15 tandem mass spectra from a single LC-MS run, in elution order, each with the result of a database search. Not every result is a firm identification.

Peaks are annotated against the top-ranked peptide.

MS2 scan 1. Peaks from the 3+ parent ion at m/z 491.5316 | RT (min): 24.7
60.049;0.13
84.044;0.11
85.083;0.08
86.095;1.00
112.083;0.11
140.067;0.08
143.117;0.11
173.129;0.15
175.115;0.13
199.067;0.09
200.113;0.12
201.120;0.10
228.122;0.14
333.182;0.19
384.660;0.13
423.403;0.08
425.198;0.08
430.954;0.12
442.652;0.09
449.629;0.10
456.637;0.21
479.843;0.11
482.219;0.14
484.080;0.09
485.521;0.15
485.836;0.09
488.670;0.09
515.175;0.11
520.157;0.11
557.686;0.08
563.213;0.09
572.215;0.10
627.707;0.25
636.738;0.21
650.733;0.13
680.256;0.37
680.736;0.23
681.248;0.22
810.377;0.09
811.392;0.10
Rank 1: unknown

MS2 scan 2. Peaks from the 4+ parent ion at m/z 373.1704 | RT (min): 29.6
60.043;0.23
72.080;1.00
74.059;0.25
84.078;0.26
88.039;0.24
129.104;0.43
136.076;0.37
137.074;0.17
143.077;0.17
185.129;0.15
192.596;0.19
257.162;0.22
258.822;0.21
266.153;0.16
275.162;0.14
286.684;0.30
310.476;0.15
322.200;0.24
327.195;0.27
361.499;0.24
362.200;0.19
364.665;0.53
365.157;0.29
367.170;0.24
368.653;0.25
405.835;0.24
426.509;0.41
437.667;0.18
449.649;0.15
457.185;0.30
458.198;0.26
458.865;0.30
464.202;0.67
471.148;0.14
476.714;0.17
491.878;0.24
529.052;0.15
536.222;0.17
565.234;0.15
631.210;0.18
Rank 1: unknown

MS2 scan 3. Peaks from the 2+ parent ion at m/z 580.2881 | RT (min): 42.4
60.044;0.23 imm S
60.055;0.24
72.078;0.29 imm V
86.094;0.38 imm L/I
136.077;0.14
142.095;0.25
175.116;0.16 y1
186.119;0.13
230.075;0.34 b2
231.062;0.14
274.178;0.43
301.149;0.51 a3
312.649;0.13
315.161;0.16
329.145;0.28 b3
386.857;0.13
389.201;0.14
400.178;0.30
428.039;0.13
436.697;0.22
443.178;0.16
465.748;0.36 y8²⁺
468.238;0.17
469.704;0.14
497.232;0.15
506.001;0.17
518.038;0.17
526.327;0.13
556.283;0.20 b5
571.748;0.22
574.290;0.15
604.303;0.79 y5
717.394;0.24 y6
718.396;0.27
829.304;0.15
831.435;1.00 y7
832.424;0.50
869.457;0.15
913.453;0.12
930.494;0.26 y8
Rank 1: (carb)-GEVNISQDVR
Assignment confidence: probable

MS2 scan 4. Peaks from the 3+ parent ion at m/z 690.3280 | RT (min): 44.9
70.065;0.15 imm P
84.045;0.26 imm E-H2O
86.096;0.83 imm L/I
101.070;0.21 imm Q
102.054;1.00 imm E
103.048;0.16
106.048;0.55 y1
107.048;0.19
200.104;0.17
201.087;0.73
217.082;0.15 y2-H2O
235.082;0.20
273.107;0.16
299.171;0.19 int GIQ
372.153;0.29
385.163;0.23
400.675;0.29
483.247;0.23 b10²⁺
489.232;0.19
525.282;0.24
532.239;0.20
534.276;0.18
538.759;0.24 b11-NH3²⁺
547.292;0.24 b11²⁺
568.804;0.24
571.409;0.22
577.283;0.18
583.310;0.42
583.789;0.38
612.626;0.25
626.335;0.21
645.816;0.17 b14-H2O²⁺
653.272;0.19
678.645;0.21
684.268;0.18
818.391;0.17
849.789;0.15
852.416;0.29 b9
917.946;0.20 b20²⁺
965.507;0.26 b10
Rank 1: AISHGIESGIQASGAPGTEAES
Assignment confidence: possible

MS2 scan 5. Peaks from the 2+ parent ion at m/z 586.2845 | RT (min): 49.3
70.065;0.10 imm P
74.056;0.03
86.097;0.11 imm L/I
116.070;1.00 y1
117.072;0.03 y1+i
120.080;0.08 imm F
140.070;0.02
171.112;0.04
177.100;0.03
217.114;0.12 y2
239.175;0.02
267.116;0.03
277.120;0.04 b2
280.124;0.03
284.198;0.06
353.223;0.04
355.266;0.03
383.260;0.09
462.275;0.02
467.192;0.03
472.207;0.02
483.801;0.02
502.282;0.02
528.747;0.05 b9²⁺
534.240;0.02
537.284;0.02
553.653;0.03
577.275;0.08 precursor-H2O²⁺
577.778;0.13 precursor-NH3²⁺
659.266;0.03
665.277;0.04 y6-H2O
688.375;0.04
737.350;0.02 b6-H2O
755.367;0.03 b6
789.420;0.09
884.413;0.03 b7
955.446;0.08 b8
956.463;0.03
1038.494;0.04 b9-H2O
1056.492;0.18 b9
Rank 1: FEIVHEEATP
Assignment confidence: confident

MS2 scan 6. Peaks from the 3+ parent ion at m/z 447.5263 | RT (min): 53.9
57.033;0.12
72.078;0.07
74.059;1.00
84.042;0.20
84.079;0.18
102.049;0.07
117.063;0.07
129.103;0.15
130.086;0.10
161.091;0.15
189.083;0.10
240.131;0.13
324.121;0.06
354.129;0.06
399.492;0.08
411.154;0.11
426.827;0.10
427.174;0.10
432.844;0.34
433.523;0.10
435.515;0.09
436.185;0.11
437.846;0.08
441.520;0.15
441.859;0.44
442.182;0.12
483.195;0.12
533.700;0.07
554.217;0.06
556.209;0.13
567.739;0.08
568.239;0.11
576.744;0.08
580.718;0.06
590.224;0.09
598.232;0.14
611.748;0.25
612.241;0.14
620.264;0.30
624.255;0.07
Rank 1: none found

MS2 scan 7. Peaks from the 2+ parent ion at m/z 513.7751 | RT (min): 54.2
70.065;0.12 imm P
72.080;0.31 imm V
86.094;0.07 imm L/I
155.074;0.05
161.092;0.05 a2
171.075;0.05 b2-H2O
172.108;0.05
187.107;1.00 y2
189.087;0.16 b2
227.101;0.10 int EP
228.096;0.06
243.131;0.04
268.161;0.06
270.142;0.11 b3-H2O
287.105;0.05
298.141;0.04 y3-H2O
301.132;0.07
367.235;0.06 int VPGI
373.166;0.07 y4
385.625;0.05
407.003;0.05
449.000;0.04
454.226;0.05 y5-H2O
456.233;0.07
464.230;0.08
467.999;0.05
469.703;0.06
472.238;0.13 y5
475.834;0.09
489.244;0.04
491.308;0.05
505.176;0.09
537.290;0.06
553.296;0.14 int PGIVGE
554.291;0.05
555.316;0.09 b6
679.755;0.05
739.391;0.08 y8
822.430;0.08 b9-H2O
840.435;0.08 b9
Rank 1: TSVPGIVGEPA
Assignment confidence: confident

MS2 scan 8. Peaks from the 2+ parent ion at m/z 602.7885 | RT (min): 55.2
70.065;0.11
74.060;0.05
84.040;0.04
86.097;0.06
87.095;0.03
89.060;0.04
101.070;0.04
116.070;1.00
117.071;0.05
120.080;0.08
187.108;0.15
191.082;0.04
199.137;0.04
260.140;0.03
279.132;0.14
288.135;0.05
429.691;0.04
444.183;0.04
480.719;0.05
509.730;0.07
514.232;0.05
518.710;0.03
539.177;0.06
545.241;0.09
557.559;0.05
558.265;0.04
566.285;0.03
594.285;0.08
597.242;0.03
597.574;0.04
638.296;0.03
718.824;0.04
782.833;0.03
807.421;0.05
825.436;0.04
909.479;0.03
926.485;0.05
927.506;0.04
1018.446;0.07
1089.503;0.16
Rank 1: not identified

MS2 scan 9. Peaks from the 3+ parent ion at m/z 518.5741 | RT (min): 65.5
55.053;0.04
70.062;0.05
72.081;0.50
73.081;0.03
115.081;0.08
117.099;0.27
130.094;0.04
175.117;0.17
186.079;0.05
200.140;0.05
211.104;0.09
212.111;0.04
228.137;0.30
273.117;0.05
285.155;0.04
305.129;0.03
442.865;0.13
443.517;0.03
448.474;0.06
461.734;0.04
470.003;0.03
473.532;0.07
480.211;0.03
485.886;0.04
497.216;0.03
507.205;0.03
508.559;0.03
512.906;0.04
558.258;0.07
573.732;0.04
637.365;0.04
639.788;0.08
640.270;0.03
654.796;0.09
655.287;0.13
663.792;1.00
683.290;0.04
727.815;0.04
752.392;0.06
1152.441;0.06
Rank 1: unknown

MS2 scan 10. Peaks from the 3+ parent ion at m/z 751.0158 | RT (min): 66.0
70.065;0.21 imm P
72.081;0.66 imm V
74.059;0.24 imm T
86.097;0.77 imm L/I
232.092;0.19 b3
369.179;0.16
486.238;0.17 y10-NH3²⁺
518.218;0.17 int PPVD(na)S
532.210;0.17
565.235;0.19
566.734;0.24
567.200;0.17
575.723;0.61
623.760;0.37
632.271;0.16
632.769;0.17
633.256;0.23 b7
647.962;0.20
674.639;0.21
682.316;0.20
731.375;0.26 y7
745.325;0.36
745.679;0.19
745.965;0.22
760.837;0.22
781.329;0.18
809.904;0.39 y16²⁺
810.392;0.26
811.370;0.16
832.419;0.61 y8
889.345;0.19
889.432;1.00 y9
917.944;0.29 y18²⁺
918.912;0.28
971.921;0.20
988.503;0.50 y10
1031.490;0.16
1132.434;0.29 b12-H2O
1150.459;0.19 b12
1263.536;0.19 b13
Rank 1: SGSGQSEPPVDSIVGTGDDGIVR with a sodium ion in place of a proton (+21.982 Da) (unlocalised)
Assignment confidence: possible

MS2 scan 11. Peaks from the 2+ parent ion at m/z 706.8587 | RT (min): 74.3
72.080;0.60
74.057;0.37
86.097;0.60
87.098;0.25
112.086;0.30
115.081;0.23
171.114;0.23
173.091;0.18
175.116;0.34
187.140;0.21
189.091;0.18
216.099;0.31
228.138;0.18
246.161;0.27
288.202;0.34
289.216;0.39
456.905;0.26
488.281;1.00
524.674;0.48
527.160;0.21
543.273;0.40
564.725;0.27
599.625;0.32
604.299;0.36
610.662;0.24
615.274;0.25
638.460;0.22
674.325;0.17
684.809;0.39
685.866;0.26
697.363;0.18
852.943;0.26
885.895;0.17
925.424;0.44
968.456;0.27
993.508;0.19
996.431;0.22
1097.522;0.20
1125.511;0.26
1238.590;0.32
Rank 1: no confident match

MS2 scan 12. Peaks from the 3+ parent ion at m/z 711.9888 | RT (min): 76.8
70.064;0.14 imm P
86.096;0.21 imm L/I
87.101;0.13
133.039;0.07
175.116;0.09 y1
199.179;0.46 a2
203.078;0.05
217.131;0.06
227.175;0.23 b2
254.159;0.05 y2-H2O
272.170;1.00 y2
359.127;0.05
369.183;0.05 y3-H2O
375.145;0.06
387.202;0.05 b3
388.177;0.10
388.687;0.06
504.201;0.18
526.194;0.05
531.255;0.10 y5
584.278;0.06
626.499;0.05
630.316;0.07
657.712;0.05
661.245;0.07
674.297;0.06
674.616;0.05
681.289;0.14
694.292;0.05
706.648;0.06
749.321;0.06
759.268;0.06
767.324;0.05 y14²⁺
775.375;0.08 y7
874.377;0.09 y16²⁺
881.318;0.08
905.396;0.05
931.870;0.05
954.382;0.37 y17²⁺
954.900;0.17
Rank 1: LIC(cam)DVFNTSTGEPFSGDPR with a sodium ion in place of a proton (+21.982 Da) (unlocalised)
Assignment confidence: possible

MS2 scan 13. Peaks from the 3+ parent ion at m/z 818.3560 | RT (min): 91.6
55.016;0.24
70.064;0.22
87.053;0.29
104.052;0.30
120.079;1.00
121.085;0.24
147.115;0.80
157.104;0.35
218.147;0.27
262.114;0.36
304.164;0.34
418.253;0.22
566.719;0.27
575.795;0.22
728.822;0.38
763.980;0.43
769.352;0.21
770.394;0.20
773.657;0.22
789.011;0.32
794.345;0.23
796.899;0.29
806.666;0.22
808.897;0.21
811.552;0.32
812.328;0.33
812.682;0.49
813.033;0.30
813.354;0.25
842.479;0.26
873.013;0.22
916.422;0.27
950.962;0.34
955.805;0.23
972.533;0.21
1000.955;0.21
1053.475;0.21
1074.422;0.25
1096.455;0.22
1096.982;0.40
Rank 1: none found

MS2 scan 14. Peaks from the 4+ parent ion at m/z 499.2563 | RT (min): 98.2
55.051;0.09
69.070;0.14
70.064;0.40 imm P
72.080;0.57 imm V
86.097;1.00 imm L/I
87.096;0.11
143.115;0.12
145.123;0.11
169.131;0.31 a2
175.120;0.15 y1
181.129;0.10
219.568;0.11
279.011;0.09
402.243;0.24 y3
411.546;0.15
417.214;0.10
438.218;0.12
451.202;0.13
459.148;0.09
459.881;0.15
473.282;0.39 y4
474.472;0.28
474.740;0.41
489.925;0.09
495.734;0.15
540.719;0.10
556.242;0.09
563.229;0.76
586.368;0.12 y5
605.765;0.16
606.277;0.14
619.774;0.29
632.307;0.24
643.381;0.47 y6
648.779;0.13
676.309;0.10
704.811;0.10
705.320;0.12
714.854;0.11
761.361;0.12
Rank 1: VPVYDGNLDNIIGIANIR plus a potassium ion in place of a proton (+37.956 Da), site not determined
Assignment confidence: possible

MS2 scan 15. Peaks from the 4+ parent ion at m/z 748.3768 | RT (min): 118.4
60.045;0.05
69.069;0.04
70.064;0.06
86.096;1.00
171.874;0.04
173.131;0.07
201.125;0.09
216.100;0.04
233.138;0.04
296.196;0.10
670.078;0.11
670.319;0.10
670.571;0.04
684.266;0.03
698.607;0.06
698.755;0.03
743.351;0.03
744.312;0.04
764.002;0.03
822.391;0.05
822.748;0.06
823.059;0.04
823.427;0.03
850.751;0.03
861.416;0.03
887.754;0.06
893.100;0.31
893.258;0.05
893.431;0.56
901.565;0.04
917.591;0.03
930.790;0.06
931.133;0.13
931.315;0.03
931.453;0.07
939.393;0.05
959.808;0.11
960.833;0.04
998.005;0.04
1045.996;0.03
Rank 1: none found

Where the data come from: The biological material was derived from Haloferax mediterranei ATCC 33500. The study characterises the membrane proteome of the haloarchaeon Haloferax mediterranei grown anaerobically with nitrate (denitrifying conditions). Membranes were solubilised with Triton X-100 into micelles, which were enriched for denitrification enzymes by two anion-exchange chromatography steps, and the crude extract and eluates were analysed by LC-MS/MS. Sample details: strain: R-4 (ATCC 33500); material: membrane fraction (detergent micelles); genotype: wild type; treatment: anaerobic with 50 mM nitrate (denitrifying); time: 6 days anaerobic incubation; medium: 20% salt water with 0.5% yeast extract; extract: Triton X-100 solubilised membrane proteins; method: reversed-phase peptide LC, positive ESI QTOF, Auto MS/MS. The proteins had been digested by trypsin. Fragmentation mode: CID.